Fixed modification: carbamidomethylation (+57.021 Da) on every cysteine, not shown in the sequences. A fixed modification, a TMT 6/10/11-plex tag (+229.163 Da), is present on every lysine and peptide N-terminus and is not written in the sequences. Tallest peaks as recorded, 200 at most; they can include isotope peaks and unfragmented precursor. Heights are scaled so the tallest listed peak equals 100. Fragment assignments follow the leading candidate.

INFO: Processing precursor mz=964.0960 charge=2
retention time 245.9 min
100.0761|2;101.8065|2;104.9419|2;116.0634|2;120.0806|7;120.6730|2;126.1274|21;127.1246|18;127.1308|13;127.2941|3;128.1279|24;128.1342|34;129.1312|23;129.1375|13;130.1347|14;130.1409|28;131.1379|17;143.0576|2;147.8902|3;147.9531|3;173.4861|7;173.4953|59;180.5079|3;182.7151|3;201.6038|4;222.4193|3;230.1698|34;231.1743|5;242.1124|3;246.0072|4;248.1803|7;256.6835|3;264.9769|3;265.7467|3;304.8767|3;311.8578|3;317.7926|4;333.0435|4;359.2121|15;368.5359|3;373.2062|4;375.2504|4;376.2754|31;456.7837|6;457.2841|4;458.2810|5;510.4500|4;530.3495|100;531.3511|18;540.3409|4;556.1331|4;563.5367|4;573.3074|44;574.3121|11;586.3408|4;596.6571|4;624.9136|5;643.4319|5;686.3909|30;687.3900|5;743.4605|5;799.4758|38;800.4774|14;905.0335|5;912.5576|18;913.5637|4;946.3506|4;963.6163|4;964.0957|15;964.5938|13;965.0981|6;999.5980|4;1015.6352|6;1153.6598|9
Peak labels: 126.1274 [reporter], 127.1246 [reporter], 127.1308 [reporter], 128.1279 [reporter], 128.1342 [reporter], 129.1312 [reporter], 129.1375 [reporter], 130.1347 [reporter], 130.1409 [reporter], 131.1379 [reporter], 230.1698 [whole tag], 231.1743 [whole tag M+1], 359.2121 [b1+], 373.2062 [int(ISTA)], 376.2754 [y1+], 458.2810 [b2+], 530.3495 [y3+], 531.3511 [y3+ M+1], 573.3074 [b3+], 574.3121 [b3+ M+1], 643.4319 [y4+], 686.3909 [b4+], 687.3900 [b4+ M+1], 799.4758 [b5+], 800.4774 [b5+ M+1], 912.5576 [b6+], 913.5637 [b6+ M+1], 964.0957 [p++], 964.5938 [p++ M+1], 965.0981 [p++ M+2], 999.5980 [b7+], 1015.6352 [y8+], 1153.6598 [b9-H2O+]
Putative peptide: EVDILISTALIPGK (0.99)
Modifications: only the fixed ones
Theoretical neutral mass: 1926.1807 Da
Measured neutral mass: 1926.177 Da

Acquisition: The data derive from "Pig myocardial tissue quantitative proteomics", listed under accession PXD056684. organism=Sus scrofa domesticus. Sample details: strain: Large White; material: myocardial tissue. The protease used was trypsin. Acquisition details: instrument Orbitrap Fusion, fragmentation HCD.